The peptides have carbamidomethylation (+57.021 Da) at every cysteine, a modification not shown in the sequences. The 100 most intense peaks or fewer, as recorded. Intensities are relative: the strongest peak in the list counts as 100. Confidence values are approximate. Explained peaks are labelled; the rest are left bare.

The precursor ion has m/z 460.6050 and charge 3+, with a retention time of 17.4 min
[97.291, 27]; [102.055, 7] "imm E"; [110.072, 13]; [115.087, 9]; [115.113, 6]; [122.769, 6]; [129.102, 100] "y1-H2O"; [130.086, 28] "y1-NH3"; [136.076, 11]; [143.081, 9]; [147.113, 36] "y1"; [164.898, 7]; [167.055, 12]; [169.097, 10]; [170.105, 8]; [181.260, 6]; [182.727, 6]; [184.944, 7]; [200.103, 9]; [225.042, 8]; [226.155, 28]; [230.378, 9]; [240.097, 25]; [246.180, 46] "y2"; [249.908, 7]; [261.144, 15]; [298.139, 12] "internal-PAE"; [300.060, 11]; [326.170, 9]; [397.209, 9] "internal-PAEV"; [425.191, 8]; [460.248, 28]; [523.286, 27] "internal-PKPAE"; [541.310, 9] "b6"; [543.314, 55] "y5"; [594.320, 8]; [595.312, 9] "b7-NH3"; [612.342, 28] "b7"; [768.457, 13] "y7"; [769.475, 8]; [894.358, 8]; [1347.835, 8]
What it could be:
- KAQAAAAPKPAEVK - fairly confident, 90%
Precursor error: -0.1 ppm
Backbone bonds with an ion: 5 of 13
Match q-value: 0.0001
Protein's organism: Toxoplasma gondii
Precursor neutral mass: 1378.793 Da
Order not fixed by the main ion series: K1-A6, P8-K9, P10-E12

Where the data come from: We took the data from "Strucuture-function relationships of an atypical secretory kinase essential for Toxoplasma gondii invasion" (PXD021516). Sampled organism(s): Toxoplasma gondii GT1. Toxoplasma gondii tachyzoites with the rhoptry kinase RON13 knocked down were compared with parental parasites. RON4 was immunoprecipitated and analysed by mass spectrometry to study the RON complex. The study aims to show how RON13 affects phosphorylation and invasion. Proteins were cut into peptides with trypsin. The instrument in this experiment was Q Exactive Plus.